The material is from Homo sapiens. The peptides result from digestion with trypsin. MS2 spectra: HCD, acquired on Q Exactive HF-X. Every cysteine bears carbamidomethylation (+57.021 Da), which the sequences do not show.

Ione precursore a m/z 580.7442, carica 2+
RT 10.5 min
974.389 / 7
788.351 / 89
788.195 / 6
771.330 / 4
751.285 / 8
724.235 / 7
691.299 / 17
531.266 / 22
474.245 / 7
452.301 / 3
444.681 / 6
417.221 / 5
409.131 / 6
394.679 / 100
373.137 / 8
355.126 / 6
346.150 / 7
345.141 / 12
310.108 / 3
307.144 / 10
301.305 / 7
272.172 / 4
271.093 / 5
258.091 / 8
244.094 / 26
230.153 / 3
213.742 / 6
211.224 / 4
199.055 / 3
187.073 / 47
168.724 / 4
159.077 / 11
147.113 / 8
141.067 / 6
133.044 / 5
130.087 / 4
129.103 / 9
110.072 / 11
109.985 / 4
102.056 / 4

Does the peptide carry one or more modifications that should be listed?
No, nothing to report.

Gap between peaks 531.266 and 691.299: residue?
It works out to 160.033, which fits cysteine (C) with carbamidomethylation (residue mass 160.031).

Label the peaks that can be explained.
417.221: y5+, 474.245: y6+, 531.266: y7+, 691.299: y8+, 346.150: y8++, 788.351: y9+, 394.679: y9++, 187.073: b2+, 244.094: b3+, 373.137: b4+, 771.330: y9-NH3+, 355.126: b4-H2O+, 159.077: a2+, 345.141: a4+, 258.091: internal PC, 102.056: immonium E, 133.044: immonium C(cam)

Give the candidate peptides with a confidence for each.
GEGEPCGGGGAGR
Estimated probability: 99%

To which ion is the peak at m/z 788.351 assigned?
What appears at m/z 788.351 is y9+, namely the last 9 residues (PCGGGGAGR), charge 1+.

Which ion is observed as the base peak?
The peak at m/z 394.679 is the ion y9++, which here means the last 9 residues (PCGGGGAGR), charge 2+.

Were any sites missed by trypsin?
There are none.